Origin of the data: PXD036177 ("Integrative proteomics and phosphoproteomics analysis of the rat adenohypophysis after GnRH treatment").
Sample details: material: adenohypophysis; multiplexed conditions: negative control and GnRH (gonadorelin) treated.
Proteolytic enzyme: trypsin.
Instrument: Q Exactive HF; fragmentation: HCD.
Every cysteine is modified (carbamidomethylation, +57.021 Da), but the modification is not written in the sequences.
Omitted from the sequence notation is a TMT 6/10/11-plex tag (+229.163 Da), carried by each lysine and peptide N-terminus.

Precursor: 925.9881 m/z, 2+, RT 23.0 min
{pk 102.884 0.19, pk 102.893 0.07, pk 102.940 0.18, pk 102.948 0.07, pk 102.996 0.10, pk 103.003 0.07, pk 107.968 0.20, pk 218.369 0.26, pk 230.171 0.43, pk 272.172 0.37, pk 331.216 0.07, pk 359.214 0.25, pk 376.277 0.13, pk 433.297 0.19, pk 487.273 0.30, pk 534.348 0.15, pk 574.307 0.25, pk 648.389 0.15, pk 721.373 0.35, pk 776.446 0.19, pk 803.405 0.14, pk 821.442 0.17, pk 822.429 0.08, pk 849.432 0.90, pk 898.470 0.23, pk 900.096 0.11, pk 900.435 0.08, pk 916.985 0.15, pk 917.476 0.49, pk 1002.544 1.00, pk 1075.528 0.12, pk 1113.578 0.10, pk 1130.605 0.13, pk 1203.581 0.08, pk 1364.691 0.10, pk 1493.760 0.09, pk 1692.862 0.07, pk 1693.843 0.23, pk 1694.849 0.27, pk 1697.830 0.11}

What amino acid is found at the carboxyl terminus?
The residue is lysine (K).

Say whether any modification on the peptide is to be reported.
No, none to report.

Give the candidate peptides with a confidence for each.
EQSFQPEQNTGK, very strong

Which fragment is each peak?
{"intact tag": 230.171, "a1+": 331.216, "b1+": 359.214, "y1+": 376.277, "y2+": 433.297, "b2+": 487.273, "y3+": 534.348, "b3+": 574.307, "y4+": 648.389, "b4+": 721.373, "y5+": 776.446, "a5+": 821.442, "b5+": 849.432, "p-H2O++": 916.985, "p-NH3++": 917.476, "y7+": 1002.544, "b7+": 1075.528, "y8-NH3+": 1113.578, "y8+": 1130.605, "b8+": 1203.581, "y10+": 1364.691}

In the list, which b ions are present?
b1, b2, b3, b4, b5, b7 and b8.

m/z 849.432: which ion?
Peak at m/z 849.432, assigned b5+: the first 5 residues (EQSFQ), charge 1+.

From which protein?
WD repeat-containing protein 18 (Wdr18, Q499N3), residues 252 to 263.

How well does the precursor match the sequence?
Taking 925.9861 as the calculated m/z, the error equals +2.2 ppm.